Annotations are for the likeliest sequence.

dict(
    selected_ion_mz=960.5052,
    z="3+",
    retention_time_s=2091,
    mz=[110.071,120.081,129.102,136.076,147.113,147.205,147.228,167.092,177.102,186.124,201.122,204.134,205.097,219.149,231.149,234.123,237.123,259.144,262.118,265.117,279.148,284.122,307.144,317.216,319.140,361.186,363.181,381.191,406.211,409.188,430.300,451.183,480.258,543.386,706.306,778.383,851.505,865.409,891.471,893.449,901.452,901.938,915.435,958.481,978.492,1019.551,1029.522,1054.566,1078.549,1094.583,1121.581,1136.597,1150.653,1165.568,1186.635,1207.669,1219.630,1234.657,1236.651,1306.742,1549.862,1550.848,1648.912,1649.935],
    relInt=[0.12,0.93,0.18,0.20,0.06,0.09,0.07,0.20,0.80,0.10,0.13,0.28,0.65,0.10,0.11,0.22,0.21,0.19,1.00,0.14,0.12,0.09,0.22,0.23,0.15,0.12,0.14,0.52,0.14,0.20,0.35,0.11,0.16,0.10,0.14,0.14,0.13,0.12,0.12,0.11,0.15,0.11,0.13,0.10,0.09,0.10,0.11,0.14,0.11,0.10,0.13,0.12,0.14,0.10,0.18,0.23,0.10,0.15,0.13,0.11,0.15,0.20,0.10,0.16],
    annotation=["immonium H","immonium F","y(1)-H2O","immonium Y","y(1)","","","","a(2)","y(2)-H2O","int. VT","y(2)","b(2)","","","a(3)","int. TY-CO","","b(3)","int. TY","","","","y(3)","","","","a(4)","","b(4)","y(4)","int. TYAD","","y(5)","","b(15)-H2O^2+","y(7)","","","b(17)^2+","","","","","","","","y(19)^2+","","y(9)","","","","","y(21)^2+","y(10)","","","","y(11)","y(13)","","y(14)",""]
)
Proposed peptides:
1. GFGFVTYADSSVVDKVIQDNH(cam)IIIGK | 0.70
2. anything else | 0.30
Precursor neutral mass: 2878.494 Da

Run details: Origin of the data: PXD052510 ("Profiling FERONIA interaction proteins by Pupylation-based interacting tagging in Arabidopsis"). Species sampled: Arabidopsis thaliana. The study profiles proteins interacting with the receptor kinase FERONIA in Arabidopsis using pupylation-based proximity tagging (PUP-IT) with FLAG-PupE enrichment. Protoplasts transiently expressing FER-PafA (or PafA alone) and seedlings or flowers of an estradiol-inducible PUP-IT FER transgenic line (estradiol versus DMSO) were analysed in triplicate. Sample conditions: strain: Col-0; extract: anti-FLAG immunoprecipitation of pupylated proteins. Cleavage enzyme: trypsin. Peptides were fragmented with HCD and the spectra were recorded on Orbitrap Fusion Lumos.